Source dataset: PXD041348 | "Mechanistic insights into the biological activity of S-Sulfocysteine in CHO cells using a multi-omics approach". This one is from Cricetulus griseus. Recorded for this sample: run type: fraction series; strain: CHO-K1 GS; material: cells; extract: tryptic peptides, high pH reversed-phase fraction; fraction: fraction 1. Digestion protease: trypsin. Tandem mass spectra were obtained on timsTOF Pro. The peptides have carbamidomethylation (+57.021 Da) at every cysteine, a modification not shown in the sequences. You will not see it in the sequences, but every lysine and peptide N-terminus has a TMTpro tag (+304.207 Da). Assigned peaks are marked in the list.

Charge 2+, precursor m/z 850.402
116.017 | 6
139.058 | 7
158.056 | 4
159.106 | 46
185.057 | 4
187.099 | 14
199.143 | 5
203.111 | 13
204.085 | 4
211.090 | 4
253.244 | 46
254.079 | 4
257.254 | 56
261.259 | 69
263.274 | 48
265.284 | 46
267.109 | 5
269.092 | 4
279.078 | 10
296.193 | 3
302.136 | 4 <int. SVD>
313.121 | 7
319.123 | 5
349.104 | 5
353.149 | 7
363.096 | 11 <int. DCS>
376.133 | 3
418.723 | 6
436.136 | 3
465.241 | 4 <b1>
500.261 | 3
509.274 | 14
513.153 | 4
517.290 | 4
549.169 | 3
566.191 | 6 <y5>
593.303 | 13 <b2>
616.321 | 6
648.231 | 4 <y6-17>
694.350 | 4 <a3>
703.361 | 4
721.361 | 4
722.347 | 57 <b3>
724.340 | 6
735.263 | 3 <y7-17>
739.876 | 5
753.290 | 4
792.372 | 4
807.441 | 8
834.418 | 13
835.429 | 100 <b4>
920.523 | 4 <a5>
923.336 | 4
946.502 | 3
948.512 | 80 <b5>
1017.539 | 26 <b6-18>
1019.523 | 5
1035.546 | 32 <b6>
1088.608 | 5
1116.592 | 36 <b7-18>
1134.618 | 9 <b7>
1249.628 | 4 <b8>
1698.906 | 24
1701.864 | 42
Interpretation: CQEILSVDCSAN, probability 99%
Modifications: only the fixed ones
Molecular formula: C62[13C]7H115N17[15N]2O26S2
Intensity explained: 40%
Bond coverage: 8 of 11
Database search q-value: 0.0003
Species: Cricetulus griseus
Peptide ends: one end was not made by the enzyme
Stretches of unproven order: C9-N12